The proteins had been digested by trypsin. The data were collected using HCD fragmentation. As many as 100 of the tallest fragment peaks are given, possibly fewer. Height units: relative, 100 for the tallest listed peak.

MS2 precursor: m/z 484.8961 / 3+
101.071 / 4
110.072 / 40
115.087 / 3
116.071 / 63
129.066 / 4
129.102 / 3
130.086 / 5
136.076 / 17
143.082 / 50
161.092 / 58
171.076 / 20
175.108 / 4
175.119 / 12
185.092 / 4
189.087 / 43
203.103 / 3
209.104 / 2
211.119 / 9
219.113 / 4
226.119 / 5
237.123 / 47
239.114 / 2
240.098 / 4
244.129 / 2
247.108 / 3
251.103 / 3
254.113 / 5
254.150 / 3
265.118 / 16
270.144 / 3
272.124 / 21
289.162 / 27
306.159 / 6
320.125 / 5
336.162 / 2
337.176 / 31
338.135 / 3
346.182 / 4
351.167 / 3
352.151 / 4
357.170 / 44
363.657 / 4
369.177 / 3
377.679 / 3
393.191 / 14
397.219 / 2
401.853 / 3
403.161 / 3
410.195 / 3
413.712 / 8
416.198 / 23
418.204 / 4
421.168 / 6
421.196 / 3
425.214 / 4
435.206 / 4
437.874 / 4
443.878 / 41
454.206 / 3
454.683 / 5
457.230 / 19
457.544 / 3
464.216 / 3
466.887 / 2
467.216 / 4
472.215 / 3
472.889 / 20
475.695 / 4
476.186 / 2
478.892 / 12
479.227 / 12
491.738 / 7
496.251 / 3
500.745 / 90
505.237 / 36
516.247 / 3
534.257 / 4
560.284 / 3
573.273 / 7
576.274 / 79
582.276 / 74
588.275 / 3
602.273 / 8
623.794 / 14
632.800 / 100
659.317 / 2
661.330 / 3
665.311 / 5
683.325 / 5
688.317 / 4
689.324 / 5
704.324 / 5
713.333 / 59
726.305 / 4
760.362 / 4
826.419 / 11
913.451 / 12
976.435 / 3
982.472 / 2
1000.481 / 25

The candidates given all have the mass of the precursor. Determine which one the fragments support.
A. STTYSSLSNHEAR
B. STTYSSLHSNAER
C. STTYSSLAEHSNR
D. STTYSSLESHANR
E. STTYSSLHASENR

E; STTYSSLHASENR. Ion matches (b and y): 13 for A, 14 for B, 14 for C, 14 for D and 17 for E.

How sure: 99%
Assignments: y11++ (632.800), y9++ (500.745), y5 (576.274), y10++ (582.276), y6 (713.333), a2 (161.092), int TY-CO (237.123), y6++ (357.170), b2 (189.087), imm. H (110.072), y4 (505.237), y2 (289.162), y9 (1000.481), b3-H2O (272.124), b2-H2O (171.076), y8++ (457.230), imm. Y (136.076), int TY (265.118), y11-H2O++ (623.794), y8 (913.451), precursor-H2O+++ M+1 (479.227), precursor-H2O+++ (478.892), y1 (175.119), y7 (826.419), y7++ (413.712), y10-H2O++ (573.273), y9-H2O++ (491.738), int YSS-H2O (320.125), y12++ (683.325), int TT-H2O (185.092), y3 (418.204), int SSLH (425.214), int TYS (352.151), int TT-CO (175.108), int TT (203.103), int YS (251.103), int YSS (338.135), int TY-H2O (247.108), y9-H2O (982.472), int HA (209.104)